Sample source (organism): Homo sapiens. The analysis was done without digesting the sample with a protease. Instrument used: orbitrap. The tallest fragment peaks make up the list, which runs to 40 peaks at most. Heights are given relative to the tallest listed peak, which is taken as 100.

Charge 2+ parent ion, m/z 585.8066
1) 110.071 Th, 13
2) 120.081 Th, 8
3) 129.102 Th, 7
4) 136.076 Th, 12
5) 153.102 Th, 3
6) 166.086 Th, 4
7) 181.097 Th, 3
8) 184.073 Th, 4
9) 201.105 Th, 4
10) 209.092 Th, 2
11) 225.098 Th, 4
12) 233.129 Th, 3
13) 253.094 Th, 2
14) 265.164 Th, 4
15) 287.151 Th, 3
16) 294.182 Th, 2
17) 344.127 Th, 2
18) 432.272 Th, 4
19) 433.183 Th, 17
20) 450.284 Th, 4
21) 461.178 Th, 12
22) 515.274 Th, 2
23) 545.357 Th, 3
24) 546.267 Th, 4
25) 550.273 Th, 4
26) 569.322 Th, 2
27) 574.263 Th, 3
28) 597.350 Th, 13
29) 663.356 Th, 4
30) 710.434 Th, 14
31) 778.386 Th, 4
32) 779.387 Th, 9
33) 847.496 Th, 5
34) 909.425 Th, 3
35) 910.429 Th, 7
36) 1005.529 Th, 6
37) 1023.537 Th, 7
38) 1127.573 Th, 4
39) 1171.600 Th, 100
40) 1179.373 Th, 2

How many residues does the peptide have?
9 residues.

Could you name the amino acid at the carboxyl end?
The residue is phenylalanine (F).

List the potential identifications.
[Gln->pyro-Glu]-QPDHLFRKF - 99%

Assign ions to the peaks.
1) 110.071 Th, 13 immonium H
2) 120.081 Th, 8 immonium F
3) 129.102 Th, 7 ?
4) 136.076 Th, 12 ?
5) 153.102 Th, 3 ?
6) 166.086 Th, 4 y(1)
7) 181.097 Th, 3 a(2)
8) 184.073 Th, 4 ?
9) 201.105 Th, 4 ?
10) 209.092 Th, 2 b(2)
11) 225.098 Th, 4 ?
12) 233.129 Th, 3 ?
13) 253.094 Th, 2 ?
14) 265.164 Th, 4 ?
15) 287.151 Th, 3 ?
16) 294.182 Th, 2 y(2)
17) 344.127 Th, 2 ?
18) 432.272 Th, 4 y(3)-H2O
19) 433.183 Th, 17 a(4)
20) 450.284 Th, 4 y(3)
21) 461.178 Th, 12 b(4)
22) 515.274 Th, 2 ?
23) 545.357 Th, 3 int. LFRK
24) 546.267 Th, 4 a(5)
25) 550.273 Th, 4 ?
26) 569.322 Th, 2 ?
27) 574.263 Th, 3 b(5)
28) 597.350 Th, 13 y(4)
29) 663.356 Th, 4 ?
30) 710.434 Th, 14 y(5)
31) 778.386 Th, 4 ?
32) 779.387 Th, 9 ?
33) 847.496 Th, 5 y(6)
34) 909.425 Th, 3 ?
35) 910.429 Th, 7 ?
36) 1005.529 Th, 6 b(8)
37) 1023.537 Th, 7 ?
38) 1127.573 Th, 4 ?
39) 1171.600 Th, 100 ?
40) 1179.373 Th, 2 ?
Likely interfering peptide: YPMDLGGRNF, 2+, precursor 585.27. Ions: y(5) 550.27 | y(6) 663.36 | y(7) 778.39 | y(8) 909.43